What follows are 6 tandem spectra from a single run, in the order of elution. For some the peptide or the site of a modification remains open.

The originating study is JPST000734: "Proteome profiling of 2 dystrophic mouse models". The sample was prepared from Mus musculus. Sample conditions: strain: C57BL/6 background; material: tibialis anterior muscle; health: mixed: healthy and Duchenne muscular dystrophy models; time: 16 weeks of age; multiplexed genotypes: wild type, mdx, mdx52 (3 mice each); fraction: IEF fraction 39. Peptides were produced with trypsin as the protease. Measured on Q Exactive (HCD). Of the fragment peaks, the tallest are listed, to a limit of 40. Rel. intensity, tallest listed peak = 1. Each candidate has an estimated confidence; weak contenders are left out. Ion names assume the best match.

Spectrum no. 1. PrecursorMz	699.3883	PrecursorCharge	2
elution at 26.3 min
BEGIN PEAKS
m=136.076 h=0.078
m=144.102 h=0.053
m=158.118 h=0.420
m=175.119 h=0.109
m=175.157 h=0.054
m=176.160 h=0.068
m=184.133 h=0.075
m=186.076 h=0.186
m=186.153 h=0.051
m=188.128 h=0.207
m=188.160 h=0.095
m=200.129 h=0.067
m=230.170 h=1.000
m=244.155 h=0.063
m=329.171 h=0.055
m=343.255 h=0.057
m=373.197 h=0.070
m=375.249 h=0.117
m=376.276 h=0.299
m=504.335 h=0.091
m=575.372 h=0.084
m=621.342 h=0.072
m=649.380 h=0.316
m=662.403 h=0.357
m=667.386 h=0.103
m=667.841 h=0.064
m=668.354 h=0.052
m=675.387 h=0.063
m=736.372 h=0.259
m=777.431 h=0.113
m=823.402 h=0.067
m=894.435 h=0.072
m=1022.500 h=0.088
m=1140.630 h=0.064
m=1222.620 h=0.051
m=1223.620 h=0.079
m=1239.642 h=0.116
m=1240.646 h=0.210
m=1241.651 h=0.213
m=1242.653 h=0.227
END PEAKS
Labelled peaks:
136.076 immonium Y
230.170 cleaved tag
376.276 y1
504.335 y2
575.372 y3
621.342 b2
662.403 y4
736.372 b3
777.431 y5
823.402 b4
894.435 b5
1022.500 b6
Peptide matches:
1) [TMT6plex]-YK[Succinyl]DSAQK[TMT6plex] (probable)
Intensity explained: 44%; Bonds covered: 5 of 6; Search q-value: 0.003

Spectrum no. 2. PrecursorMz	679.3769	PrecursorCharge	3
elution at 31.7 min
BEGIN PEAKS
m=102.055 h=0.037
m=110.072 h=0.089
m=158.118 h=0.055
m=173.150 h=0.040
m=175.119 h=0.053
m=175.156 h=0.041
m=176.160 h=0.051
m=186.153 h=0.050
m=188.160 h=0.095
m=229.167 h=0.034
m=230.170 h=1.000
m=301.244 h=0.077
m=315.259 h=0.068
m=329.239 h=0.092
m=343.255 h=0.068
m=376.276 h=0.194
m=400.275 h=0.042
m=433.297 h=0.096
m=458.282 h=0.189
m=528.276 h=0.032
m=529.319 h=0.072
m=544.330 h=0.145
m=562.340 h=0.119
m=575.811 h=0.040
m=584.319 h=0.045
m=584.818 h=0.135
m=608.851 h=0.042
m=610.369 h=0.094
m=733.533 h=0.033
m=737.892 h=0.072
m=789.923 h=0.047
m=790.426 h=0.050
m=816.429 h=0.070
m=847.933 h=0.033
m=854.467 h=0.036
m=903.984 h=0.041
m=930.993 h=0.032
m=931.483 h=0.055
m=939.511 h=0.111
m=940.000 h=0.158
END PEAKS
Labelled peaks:
102.055 immonium E
230.170 cleaved tag
315.259 a1
343.255 b1
376.276 y1
433.297 y2
458.282 b2
529.319 b3
544.330 b6²⁺
562.340 y3
608.851 b7²⁺
737.892 b9²⁺
789.923 y10²⁺
790.426 y10²⁺ isotope
Peptide matches:
1) [TMT6plex]-IDASK[TMT6plex]NEE[Methyl]DEGK[TMT6plex] (likely)
2) [TMT6plex]-IDASK[TMT6plex]NEED[Methyl]EGK[TMT6plex] (unlikely)
3) [TMT6plex]-IDASK[TMT6plex]NE[Methyl]EDEGK[TMT6plex] (unlikely)
The peaks do not settle the modification site.

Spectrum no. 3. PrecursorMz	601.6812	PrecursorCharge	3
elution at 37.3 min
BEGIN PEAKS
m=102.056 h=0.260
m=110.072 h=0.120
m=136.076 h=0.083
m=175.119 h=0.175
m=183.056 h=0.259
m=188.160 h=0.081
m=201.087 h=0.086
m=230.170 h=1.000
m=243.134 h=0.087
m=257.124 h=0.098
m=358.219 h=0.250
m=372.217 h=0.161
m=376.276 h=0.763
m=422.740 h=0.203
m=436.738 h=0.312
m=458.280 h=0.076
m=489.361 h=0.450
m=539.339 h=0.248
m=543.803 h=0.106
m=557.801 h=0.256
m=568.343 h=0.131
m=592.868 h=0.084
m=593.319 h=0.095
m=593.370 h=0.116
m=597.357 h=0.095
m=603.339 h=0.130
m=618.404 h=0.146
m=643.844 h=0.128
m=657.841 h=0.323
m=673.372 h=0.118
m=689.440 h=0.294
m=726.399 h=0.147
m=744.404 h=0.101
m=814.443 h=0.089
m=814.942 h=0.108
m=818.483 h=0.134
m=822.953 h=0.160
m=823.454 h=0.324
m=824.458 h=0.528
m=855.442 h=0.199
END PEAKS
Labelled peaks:
102.056 immonium E
230.170 cleaved tag
372.217 b3²⁺
376.276 y1
436.738 b4²⁺
489.361 y2
557.801 b6²⁺
593.319 b7²⁺
597.357 b2-NH3
618.404 y3
657.841 b8²⁺
689.440 y4
726.399 b3-NH3
818.483 y5
855.442 b4-NH3
Peptide matches:
1) [TMT6plex]-RK[Succinyl]EEIEAEIK[TMT6plex] (probable)
Intensity explained: 54%; Bonds covered: 7 of 9; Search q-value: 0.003

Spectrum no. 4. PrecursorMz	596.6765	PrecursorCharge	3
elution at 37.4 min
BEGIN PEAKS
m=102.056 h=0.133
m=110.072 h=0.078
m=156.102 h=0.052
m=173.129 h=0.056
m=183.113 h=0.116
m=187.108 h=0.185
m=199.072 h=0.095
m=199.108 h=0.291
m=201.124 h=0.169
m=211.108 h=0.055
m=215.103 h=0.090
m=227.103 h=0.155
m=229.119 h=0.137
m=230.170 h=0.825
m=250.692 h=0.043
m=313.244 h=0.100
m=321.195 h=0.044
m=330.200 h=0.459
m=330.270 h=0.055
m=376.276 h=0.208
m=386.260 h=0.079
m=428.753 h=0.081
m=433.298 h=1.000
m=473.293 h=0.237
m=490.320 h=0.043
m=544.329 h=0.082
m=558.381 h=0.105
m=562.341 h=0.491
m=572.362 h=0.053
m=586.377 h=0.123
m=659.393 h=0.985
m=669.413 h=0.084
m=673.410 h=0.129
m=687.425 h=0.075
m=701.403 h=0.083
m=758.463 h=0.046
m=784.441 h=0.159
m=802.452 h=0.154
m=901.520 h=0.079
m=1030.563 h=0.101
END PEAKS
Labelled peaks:
102.056 a1
173.129 int(SL-CO)
183.113 int(SL-H2O)
187.108 int(DV-CO)
199.072 b2-H2O
199.108 int(PE-CO)
201.124 int(SL)
211.108 int(VE-H2O)
215.103 int(DV)
227.103 int(PE)
229.119 int(VE)
230.170 cleaved tag
321.195 y4-H2O²⁺
330.200 y4²⁺
376.276 y1
433.298 y2
473.293 int(K[TMT6plex]D)
544.329 y3-H2O
558.381 int(SLK[TMT6plex])
562.341 y3
572.362 int(K[TMT6plex]DV)
586.377 int(LK[TMT6plex]D)
659.393 y4
669.413 b4-H2O
673.410 int(SLK[TMT6plex]D)
687.425 b4
701.403 int(K[TMT6plex]DVE)
758.463 y5
784.441 b5-H2O
802.452 b5
901.520 b6
1030.563 b7
Peptide matches:
1) ESLK[TMT6plex]DVEVPEGK[TMT6plex] (confident)
Intensity explained: 93%; Bonds covered: 8 of 11; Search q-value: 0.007

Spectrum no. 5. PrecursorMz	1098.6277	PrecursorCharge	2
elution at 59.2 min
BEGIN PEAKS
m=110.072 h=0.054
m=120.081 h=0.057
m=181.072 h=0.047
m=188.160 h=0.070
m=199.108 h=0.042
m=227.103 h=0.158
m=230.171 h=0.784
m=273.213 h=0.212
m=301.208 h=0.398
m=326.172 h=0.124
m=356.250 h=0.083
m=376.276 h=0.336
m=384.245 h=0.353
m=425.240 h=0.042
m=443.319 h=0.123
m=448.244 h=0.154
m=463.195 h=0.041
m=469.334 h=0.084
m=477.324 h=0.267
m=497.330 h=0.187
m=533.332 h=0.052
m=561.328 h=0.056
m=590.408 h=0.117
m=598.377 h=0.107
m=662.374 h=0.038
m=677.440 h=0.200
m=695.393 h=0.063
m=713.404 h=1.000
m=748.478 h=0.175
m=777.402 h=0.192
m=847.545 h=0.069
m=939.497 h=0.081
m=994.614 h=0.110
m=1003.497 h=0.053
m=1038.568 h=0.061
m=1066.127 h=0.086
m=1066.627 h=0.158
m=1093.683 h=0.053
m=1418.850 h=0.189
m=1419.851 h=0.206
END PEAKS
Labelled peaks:
120.081 immonium F
199.108 int(PE-CO)
227.103 int(PE)
230.171 cleaved tag
273.213 a1
301.208 b1
326.172 int(PEV)
376.276 y1
384.245 b2-CH4SO
425.240 int(PEVV)
448.244 b2
477.324 y2
497.330 b3-CH4SO
533.332 a3
561.328 b3
590.408 y3
598.377 b4-CH4SO
662.374 b4
677.440 y4
713.404 b5-CH4SO
748.478 y5
777.402 b5
847.545 y6
939.497 b7-CH4SO
994.614 y7
1003.497 b7
1038.568 b8-CH4SO
1066.127 p-CH4SO²⁺
1066.627 p-CH4SO²⁺ isotope
1093.683 y8
1418.850 y11
1419.851 y11 isotope
Peptide matches:
1) [TMT6plex]-AM[Oxidation]ITDPEVVFVASLTK[TMT6plex] selected as M+1 (confident)
Intensity explained: 92%; Bonds covered: 14 of 15; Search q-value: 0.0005

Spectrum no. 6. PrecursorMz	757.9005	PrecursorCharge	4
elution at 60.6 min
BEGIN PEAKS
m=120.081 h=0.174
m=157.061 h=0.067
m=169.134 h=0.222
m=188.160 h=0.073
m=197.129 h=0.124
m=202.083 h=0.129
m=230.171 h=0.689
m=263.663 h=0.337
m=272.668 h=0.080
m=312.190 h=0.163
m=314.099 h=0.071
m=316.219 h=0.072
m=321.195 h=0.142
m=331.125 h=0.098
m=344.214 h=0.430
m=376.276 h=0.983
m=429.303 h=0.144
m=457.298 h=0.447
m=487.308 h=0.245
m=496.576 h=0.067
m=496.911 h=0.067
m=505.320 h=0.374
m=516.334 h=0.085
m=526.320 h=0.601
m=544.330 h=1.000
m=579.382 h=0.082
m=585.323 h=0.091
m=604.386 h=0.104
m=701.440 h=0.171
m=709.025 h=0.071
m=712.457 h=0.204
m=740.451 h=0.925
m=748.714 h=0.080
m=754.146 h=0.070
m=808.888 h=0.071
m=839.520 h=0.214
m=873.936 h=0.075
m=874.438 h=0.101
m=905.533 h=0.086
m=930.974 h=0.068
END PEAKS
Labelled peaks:
120.081 immonium F
169.134 int(PV-CO)
197.129 int(PV)
202.083 int(SN)
230.171 cleaved tag
316.219 a1
331.125 int(SNE)
344.214 b1
376.276 y1
429.303 a2
457.298 b2
487.308 y2-H2O
505.320 y2
516.334 a3
526.320 b3-H2O
544.330 b3
604.386 y3
701.440 y4
712.457 a5
740.451 b5
839.520 b6
873.936 y13²⁺
874.438 y13²⁺ isotope
905.533 y6
Peptide matches:
1) [TMT6plex]-NLSPVVSNELLEQAFSQFGPVEK[TMT6plex] with a calcium ion in place of two protons (+37.947 Da) (unlocalised) (probable)